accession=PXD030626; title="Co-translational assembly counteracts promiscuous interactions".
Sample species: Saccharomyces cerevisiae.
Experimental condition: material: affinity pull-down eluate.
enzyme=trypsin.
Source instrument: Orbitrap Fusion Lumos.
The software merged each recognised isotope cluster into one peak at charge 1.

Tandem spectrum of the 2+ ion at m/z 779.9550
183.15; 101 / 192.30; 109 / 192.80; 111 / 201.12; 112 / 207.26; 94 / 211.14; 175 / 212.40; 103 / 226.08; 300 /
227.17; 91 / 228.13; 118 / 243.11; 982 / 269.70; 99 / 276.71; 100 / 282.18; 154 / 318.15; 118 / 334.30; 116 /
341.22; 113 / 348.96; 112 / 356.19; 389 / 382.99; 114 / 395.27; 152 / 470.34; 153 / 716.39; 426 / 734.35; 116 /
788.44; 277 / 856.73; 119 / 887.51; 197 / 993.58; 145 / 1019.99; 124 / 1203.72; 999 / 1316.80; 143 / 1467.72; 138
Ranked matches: {"NQLPLAIVYMVIGK": "60%"}
Peak assignments: 183.15 -> internal LP-CO | 211.14 -> internal LP | 226.08 -> b2-NH3 | 243.11 -> b2 | 282.18 -> internal PLA | 356.19 -> b3 | 395.27 -> internal LPLA | 993.58 -> y9 | 1203.72 -> y11 | 1316.80 -> y12